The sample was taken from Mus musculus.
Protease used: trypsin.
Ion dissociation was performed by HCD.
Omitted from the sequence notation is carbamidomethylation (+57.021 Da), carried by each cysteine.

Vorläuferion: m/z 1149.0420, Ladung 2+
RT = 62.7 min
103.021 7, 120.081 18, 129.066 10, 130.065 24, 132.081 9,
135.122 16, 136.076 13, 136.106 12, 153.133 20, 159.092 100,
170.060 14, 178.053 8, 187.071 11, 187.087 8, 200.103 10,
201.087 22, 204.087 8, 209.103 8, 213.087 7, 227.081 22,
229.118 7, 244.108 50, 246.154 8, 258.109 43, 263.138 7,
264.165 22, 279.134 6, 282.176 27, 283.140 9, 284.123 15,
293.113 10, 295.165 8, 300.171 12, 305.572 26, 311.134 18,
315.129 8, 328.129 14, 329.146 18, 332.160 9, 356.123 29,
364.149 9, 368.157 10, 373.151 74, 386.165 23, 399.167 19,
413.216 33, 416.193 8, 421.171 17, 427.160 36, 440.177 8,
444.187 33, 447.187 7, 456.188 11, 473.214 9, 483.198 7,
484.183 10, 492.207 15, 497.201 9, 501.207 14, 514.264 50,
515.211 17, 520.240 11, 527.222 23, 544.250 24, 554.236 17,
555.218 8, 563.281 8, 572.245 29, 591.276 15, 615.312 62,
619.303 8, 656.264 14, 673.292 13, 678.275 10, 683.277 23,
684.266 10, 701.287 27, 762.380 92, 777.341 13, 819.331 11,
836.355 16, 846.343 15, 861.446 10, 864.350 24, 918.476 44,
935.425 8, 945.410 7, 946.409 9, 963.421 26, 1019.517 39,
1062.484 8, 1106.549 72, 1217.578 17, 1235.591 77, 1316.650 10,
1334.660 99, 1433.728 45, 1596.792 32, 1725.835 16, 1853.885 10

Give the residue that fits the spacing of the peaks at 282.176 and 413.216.
The step is 131.040; methionine (M) has residue mass 131.040 and matches it.

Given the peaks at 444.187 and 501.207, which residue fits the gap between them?
The residue matching the gap of 57.020 is glycine (G), residue mass 57.021.

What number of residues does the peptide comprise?
It has 21 residues.

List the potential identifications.
- WGEAGAEYVVESTGVFTTMEK(+6): 99%

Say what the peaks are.
153.133  y1
282.176  y2
413.216  y3
514.264  y4
615.312  y5
762.380  y6
861.446  y7
918.476  y8
1019.517  y9
1106.549  y10
1235.591  y11
1334.660  y12
1433.728  y13
1596.792  y14
1725.835  y15
1853.885  y17
244.108  b2
373.151  b3
444.187  b4
501.207  b5
572.245  b6
701.287  b7
864.350  b8
963.421  b9
1062.484  b10
135.122  y1-H2O
136.106  y1-NH3
264.165  y2-H2O
1217.578  y11-H2O
1316.650  y12-H2O
483.198  b5-H2O
554.236  b6-H2O
683.277  b7-H2O
846.343  b8-H2O
945.410  b9-H2O
416.193  a4
473.214  a5
544.250  a6
673.292  a7
836.355  a8
935.425  a9
129.066  int AG
187.071  int GE
200.103  int AGA
201.087  int EA
229.118  int VE
258.109  int GEA
263.138  int YV
293.113  int EY
315.129  int GEAG
329.146  int EAGA
364.149  int AEY
421.171  int GAEY
120.081  imm. F
136.076  imm. Y
159.092  imm. W